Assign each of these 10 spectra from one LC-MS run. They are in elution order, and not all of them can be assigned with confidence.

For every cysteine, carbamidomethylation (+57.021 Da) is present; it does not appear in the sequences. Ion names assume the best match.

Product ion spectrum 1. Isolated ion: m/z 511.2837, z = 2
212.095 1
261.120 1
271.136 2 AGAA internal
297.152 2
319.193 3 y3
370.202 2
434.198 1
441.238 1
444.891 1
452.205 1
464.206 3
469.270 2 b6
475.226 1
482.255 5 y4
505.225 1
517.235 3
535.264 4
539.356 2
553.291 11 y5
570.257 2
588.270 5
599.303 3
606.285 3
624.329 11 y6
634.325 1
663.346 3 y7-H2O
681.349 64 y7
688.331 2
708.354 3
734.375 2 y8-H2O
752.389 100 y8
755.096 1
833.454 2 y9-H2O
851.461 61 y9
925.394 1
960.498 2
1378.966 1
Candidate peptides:
- AVVAGAAYTAK (0.99)
Termini: one end was not made by the enzyme

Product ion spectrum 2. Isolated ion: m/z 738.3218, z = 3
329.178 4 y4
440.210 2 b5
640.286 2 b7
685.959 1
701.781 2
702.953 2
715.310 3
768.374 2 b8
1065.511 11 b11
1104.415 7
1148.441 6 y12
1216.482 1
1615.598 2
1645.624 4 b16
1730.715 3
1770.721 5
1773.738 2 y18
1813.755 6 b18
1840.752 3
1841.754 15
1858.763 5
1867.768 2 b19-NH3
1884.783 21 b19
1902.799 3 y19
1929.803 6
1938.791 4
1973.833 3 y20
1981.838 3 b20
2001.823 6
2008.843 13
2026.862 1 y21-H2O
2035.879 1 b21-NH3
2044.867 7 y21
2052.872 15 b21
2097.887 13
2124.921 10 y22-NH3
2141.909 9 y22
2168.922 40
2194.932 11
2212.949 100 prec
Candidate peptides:
- APAAEAEKPAEPAEETPAAPAAA + an iron(III) ion in place of three protons (+52.911 Da) (site open) (0.90)

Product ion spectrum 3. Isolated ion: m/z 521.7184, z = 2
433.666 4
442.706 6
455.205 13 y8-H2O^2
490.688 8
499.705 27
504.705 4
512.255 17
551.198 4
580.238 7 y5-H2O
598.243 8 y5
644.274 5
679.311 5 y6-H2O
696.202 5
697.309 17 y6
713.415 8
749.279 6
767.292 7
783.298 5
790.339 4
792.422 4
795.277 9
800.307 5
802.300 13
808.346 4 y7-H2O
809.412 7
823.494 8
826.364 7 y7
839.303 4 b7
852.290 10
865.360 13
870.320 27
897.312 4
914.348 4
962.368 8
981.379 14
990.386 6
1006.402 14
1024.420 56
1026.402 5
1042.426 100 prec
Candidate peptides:
- DTEVELVGK with an iron(III) ion in place of three protons (+52.911 Da); the site is not settled (0.40)
- other (0.60)

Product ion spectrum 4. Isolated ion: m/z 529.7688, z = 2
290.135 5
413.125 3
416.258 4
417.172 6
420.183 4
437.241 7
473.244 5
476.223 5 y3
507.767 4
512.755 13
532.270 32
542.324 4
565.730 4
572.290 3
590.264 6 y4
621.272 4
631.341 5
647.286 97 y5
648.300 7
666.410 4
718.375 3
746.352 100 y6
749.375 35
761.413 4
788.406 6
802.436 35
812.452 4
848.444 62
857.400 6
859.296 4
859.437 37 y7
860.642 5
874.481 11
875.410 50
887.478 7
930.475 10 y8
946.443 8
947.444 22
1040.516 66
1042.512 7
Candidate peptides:
- QAIVGNWDR (0.99)
Termini: one end was not made by the enzyme

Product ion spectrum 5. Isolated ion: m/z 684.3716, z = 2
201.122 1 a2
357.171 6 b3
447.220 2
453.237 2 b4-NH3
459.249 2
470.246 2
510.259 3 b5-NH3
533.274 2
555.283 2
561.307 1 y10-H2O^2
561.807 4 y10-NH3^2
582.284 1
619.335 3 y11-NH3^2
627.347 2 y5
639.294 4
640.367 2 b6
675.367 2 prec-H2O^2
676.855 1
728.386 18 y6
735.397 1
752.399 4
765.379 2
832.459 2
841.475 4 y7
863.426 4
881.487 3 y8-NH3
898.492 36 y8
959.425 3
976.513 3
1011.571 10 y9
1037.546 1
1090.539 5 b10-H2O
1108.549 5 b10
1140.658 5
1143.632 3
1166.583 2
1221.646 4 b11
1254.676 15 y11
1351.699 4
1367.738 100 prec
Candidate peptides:
- LDQLGITHTEIK (0.99)
Termini: one end was not made by the enzyme

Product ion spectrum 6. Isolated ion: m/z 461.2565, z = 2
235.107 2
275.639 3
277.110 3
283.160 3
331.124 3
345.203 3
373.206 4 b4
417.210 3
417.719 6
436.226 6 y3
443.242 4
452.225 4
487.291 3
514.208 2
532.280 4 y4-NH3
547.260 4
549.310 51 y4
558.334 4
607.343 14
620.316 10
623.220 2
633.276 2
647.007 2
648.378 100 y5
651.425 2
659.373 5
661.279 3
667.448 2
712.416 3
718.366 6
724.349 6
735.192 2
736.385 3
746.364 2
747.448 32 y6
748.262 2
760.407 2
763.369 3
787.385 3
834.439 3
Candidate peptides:
- SSVVIFNR (0.98)
Termini: one end was not made by the enzyme

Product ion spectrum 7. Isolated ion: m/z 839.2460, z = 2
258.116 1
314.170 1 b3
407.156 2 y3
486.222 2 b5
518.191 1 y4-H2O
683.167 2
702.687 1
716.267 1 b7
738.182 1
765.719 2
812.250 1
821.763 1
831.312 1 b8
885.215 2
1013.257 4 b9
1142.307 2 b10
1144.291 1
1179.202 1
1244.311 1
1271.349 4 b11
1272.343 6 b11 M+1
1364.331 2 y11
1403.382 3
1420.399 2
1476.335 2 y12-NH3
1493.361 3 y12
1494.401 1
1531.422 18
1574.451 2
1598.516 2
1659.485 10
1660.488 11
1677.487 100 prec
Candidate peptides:
- ALEGDDDDEEEMQE with an iron(III) ion in place of three protons (+52.911 Da) (unlocalised) (0.40)
- other (0.60)

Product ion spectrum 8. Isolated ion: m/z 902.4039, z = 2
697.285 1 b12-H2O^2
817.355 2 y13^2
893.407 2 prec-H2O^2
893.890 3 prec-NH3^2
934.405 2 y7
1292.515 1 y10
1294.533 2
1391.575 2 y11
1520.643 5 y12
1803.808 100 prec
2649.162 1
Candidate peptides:
- GIIEVDNEEHCDFVK (0.90)
Termini: one end was not made by the enzyme

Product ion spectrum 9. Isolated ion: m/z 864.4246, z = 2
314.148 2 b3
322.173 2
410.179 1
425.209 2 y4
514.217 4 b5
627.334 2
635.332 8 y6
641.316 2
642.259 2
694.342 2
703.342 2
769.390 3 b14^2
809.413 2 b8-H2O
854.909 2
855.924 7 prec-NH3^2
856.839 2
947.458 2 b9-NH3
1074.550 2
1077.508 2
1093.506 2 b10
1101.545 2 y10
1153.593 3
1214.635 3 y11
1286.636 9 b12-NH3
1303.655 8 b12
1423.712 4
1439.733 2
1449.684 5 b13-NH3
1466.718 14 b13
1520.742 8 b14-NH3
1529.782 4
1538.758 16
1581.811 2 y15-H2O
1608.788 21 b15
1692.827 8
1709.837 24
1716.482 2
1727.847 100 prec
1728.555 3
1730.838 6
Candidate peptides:
- QGQAELSIHEPLYAAT (0.99)
Termini: one end was not made by the enzyme

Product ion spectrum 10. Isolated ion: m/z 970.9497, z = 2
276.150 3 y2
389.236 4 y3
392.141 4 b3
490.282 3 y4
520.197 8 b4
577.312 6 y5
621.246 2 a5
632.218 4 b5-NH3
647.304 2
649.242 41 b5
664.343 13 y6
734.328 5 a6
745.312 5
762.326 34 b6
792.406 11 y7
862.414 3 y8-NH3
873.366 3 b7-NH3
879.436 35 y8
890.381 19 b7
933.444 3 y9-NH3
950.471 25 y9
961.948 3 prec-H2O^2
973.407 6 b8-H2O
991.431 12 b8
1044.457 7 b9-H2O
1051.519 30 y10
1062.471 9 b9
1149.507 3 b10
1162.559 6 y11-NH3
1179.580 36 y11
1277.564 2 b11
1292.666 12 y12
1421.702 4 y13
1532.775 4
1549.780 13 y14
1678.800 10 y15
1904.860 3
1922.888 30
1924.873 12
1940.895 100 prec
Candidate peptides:
- DFEQEIQTASQSSTLEK (0.99)
Termini: one end was not made by the enzyme

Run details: Source organism: Periconia digitata. Digestion: trypsin. Analysis was carried out on timsTOF Pro.